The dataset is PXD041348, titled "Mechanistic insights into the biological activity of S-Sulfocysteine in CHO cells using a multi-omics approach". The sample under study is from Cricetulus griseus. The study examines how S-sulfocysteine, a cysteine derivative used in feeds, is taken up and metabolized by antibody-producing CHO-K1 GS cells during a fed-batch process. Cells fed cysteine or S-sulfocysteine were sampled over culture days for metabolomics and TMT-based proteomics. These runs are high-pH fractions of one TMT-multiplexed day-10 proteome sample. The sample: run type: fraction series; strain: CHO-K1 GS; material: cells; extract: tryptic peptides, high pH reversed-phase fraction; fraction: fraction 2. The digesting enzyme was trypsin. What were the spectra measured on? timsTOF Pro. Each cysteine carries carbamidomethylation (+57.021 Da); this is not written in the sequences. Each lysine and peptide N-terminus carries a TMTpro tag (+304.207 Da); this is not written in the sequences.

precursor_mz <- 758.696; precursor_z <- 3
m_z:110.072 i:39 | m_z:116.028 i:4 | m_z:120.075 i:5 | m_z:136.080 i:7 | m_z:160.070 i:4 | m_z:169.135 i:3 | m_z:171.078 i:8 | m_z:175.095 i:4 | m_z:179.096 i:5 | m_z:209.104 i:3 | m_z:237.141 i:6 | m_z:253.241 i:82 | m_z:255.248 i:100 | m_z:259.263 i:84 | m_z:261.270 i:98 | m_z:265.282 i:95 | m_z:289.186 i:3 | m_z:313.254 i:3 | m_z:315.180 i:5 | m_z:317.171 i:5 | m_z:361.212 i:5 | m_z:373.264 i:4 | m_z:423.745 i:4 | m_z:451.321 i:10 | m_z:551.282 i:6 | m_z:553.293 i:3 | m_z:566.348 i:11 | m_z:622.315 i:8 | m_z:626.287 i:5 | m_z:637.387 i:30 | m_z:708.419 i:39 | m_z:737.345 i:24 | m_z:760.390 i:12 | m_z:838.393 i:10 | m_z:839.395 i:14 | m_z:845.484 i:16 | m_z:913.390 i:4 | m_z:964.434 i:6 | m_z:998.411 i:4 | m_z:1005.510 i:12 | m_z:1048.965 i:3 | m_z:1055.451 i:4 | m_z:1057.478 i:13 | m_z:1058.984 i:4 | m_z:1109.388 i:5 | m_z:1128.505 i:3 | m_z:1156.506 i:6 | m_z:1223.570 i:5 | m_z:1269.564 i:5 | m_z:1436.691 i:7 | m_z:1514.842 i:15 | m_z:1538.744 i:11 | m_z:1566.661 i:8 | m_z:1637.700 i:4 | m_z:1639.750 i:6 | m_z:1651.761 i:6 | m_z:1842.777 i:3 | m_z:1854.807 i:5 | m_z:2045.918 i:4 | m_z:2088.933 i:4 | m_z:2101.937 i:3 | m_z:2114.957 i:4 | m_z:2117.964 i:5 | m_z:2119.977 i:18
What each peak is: 451.321 (y1 +K), 566.348 (y2 +D), 637.387 (y3 +A), 708.419 (y4 +A), 845.484 (y5 +H), 1005.510 (y6 +C), 1436.691 (y10), 551.282 (b2 +DM), 622.315 (b3 +A), 737.345 (b4 +D), 838.393 (b5 +T), 998.411 (b6 +C), 1055.451 (b7 +G), 1156.506 (b8 +T), 1269.564 (b9 +I), 1566.661 (b11 +CH), 1637.700 (b12 +A), 1128.505 (a8), 110.072 (imm. H)
Plausible peptides: {"DMADTCGTICHAADK": "high"}
Mods: only the fixed ones; Formula: C80[13C]14H154N22[15N]4O32S3; Measured neutral mass: 2273.066 Da; Cleavage: one end was not made by the enzyme